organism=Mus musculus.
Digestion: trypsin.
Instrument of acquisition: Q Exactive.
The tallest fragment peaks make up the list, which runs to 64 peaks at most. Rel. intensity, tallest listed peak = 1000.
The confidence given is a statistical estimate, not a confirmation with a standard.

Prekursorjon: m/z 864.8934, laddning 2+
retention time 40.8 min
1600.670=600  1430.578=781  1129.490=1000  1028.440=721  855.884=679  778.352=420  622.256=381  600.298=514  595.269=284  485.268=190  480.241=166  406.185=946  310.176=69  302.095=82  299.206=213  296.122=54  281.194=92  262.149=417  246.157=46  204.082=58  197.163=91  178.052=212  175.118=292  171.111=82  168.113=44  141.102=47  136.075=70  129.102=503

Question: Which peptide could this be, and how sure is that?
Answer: KGLGEDTYSGVTDC(+57.02)AR, probability 0.99

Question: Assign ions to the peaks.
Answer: 175.118 -> y1, 246.157 -> y2, 406.185 -> y3, 622.256 -> y5, 778.352 -> y7, 1028.440 -> y9, 1129.490 -> y10, 1430.578 -> y13, 1600.670 -> y15, 299.206 -> b3, 485.268 -> b5, 600.298 -> b6, 168.113 -> b2-H2O, 281.194 -> b3-H2O, 855.884 -> precursor-H2O++, 171.111 -> GL internal, 302.095 -> GED internal, 136.075 -> Y immonium

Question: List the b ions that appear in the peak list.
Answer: b3, b5 and b6.

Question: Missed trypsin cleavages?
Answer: 1 altogether: after K1.

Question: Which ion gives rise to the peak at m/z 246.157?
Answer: Ion y2 is the peak at m/z 246.157: the last 2 residues (AR), charge 1+.

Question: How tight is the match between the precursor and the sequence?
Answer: Since the calculated m/z is 864.8965, the error works out to -3.6 ppm.